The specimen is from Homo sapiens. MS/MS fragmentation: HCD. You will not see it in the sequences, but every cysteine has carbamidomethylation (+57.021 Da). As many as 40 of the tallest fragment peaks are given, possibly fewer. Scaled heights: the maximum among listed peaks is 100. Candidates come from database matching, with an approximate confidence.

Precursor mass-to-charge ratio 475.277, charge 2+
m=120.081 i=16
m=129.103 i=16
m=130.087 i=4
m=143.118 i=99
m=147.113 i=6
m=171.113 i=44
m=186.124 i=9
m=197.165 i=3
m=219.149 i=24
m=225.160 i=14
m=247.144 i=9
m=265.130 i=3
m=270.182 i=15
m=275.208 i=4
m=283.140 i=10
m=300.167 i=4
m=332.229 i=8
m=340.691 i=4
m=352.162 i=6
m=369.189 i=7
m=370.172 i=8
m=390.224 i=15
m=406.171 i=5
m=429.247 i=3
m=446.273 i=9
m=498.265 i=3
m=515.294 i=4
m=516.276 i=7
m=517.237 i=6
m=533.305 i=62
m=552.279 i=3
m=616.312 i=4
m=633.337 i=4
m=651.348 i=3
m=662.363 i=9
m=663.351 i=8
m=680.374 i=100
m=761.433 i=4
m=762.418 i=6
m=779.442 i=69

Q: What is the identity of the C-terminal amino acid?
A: K = lysine.

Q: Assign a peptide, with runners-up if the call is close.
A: GIVFSNGKK (very high, 99%)

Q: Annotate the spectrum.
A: imm. F 120.081 | y1-H2O 129.103 | y1-NH3 130.087 | a2 143.118 | y1 147.113 | b2 171.113 | int GK 186.124 | int VF-CO 219.149 | int VF 247.144 | b3 270.182 | y2 275.208 | int NGK 300.167 | y3 332.229 | y6 2+ 340.691 | y7 2+ 390.224 | int FSNG 406.171 | y4-NH3 429.247 | y4 446.273 | y5-H2O 515.294 | y5-NH3 516.276 | y5 533.305 | y6-H2O 662.363 | y6-NH3 663.351 | y6 680.374 | y7-H2O 761.433 | y7-NH3 762.418 | y7 779.442